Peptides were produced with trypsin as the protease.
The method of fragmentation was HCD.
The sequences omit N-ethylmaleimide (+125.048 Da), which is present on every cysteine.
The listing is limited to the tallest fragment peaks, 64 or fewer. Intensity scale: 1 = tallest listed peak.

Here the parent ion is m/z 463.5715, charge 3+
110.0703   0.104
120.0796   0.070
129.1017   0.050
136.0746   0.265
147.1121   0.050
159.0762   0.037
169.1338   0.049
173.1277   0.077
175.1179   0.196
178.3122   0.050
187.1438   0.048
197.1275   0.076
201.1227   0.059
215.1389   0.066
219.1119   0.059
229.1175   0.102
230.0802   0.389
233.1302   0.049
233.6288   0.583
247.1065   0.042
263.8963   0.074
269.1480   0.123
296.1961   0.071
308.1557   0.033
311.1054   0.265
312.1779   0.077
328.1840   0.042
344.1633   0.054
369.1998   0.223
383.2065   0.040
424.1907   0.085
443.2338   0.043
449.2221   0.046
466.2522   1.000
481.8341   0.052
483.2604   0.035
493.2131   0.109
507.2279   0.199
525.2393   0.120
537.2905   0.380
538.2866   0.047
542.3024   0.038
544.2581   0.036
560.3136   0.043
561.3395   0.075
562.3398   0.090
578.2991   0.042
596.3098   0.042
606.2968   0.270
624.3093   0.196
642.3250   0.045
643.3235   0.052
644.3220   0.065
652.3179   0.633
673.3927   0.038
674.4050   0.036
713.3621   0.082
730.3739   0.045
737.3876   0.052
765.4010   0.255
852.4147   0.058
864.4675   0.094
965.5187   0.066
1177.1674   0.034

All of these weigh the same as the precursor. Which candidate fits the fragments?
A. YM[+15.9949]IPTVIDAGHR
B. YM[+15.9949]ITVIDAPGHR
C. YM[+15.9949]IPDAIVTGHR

The answer is B.

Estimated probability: 99%
Fragment matches: 175.1179 (y1), 312.1779 (y2), 369.1998 (y3), 466.2522 (y4), 233.6288 (y4++), 537.2905 (y5), 269.1480 (y5++), 652.3179 (y6), 765.4010 (y7), 383.2065 (y7++), 864.4675 (y8), 965.5187 (y9), 483.2604 (y9++), 311.1054 (b2), 424.1907 (b3), 525.2393 (b4), 624.3093 (b5), 737.3876 (b6), 852.4147 (b7), 449.2221 (y4-NH3), 247.1065 (b2-CH4SO), 507.2279 (b4-H2O), 606.2968 (b5-H2O), 673.3927 (b6-CH4SO), 596.3098 (a5), 173.1277 (internal TV-CO), 187.1438 (internal IT-CO), 197.1275 (internal IT-H2O), 201.1227 (internal TV), 215.1389 (internal IT), 229.1175 (internal ID), 328.1840 (internal VID), 110.0703 (imm H), 136.0746 (imm Y)